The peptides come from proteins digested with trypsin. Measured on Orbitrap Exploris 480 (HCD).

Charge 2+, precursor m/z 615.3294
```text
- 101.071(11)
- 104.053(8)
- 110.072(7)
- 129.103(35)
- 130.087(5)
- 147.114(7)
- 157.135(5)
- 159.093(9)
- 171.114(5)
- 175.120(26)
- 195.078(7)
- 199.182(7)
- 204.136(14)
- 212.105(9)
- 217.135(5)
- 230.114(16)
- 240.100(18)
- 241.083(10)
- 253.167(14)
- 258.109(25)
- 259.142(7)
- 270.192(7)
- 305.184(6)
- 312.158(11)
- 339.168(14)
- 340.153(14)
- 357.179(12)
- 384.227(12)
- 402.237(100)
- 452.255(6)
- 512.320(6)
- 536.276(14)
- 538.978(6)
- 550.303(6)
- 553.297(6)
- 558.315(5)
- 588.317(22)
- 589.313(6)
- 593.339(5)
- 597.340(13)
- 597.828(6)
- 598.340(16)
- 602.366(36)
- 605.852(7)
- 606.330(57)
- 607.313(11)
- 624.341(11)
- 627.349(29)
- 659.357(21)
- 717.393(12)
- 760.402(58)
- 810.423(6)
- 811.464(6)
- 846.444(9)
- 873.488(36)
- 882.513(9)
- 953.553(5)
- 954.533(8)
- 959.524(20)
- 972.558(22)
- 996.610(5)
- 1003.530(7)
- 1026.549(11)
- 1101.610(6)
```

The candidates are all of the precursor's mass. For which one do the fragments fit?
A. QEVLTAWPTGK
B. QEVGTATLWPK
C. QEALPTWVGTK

Answer A: QEVLTAWPTGK. b and y ions matched in the spectrum: 12 for A, 6 for B and 5 for C.

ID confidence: probable
Ion assignments: y1 at 147.114, y2 at 204.136, y3 at 305.184, y4 at 402.237, y5 at 588.317, y6 at 659.357, y7 at 760.402, y8 at 873.488, y9 at 972.558, y10 at 1101.610, b2 at 258.109, b3 at 357.179, y1-H2O at 129.103, y1-NH3 at 130.087, y4-H2O at 384.227, b2-H2O at 240.100, b2-NH3 at 241.083, b3-H2O at 339.168, b3-NH3 at 340.153, b4-H2O at 452.255, b5-H2O at 553.297, b6-H2O at 624.341, b7-H2O at 810.423, a1 at 101.071, a2 at 230.114, precursor-H2O 2+ at 606.330, imm W at 159.093
Likely also present: LRIEDALAATR [z=2] - y1 at 175.120, b2 at 270.192, b4 at 512.320, y6 at 602.366, b5 at 627.349, y7 at 717.393, b8 at 882.513, b9 at 953.553, y9 at 959.524